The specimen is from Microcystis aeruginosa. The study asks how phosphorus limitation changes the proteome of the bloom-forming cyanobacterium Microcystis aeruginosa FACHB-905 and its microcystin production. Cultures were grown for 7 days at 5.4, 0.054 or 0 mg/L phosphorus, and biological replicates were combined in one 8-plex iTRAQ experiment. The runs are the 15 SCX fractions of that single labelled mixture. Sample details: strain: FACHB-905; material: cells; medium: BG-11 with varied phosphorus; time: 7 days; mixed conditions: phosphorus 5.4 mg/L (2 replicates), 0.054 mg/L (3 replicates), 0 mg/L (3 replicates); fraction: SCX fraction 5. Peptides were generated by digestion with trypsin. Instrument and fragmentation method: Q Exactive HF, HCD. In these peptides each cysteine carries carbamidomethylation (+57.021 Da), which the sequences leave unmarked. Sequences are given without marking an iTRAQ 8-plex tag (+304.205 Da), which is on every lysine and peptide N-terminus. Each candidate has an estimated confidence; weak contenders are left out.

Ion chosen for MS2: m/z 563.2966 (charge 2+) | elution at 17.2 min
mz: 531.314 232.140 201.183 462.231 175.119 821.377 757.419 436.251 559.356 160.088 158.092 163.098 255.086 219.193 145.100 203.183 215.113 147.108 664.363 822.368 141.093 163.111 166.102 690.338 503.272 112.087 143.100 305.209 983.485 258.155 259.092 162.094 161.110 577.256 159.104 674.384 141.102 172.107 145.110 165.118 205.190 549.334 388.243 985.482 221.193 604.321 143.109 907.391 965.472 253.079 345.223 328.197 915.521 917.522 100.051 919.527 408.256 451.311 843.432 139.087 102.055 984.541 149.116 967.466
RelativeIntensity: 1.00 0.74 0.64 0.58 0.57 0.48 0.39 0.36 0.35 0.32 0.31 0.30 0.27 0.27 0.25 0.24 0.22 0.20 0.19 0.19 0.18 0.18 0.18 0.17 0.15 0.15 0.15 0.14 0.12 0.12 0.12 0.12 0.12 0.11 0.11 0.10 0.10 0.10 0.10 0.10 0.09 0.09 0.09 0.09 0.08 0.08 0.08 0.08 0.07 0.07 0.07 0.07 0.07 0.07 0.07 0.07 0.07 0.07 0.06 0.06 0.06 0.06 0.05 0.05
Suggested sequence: MIDTEGR
Chance of being right: 0.98
Modified residues: only the fixed ones; Molecular formula: C39[13C]7H80N13[15N]O16S; Monoisotopic mass: 1124.5803 Da; Bond coverage: 5 of 6; Source protein: Large ribosomal subunit protein bL31 (rpmE, B0JY33); Protein positions: 50-56; Species: Microcystis aeruginosa; Observed mass: 1124.579 Da; Order not shown by the fragments: T4-E5
Matched peaks:
ion	m/z
E immonium	102.055
R-NH3 immonium	112.087
y_1-NH3	158.092
y_1	175.119
y_2-NH3	215.113
y_2	232.140
cleaved tag	305.209
a_1	408.256
b_1	436.251
y_4	462.231
b_2	549.334
y_5	577.256
b_3	664.363
y_6	690.338